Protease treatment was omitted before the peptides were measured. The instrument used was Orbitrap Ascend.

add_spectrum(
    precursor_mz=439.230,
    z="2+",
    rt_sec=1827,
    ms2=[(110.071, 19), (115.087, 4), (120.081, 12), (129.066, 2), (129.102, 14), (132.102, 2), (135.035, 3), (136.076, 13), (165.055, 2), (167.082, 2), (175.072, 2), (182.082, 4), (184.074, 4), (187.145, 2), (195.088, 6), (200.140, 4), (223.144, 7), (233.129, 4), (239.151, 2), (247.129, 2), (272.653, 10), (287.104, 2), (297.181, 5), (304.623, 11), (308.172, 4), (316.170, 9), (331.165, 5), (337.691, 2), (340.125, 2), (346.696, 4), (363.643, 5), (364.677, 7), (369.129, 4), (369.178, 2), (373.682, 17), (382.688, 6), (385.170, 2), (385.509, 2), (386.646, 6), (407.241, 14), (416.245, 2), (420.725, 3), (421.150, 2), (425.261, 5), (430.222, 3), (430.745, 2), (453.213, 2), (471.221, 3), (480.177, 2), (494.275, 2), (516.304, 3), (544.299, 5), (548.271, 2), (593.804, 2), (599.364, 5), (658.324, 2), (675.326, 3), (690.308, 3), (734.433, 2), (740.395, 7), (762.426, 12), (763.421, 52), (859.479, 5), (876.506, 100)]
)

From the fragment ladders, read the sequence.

In neutral form, the 2+ precursor at m/z 439.230 has a mass of 876.445 Da.

y ladder, starting at 19.018 for water plus a proton, read from the C-terminus:
y1 132.102: +113.084 = L/I
y2 247.129: +115.027 = D
y4 471.221: +224.092 = maybe H + S; order not shown
y? 740.395: +269.174 = maybe L/I + R; order not shown
Last y -> MH+ (whole peptide): 137.06 = H

b ions, from the N-terminus, starting at a proton (1.007):
b2 195.088: +194.081 = maybe G + H; order not shown
b3 308.172: +113.084 = L/I
b4 407.241: +99.069 = V
b5 544.299: +137.058 = H
Step from the last b ion to MH+ less water: 315.14 = a gap of unknown composition

Joining the ladders at b 195.088 and y 740.395: 57.02 = G
Joining the ladders at b 544.299 and y 247.129: 87.03 = S

Peptide matched to the spectrum: HGIVHSDL, computed mass 876.445 Da. The steps do not tell L from I, so the letters chosen there are not shown by the ladders.

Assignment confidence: very strong
Explained peaks: immonium H at 110.071; b7^2 at 373.682; b4 at 407.241; b5^2 at 272.653; b6^2 at 316.170; y7 at 740.395; b7-H2O^2 at 364.677; b2 at 195.088; b5 at 544.299; b3 at 308.172; y4 at 471.221; precursor-H2O^2 at 430.222; a5 at 516.304; y2 at 247.129; y4-H2O at 453.213; y1 at 132.102; int(HSD) at 340.125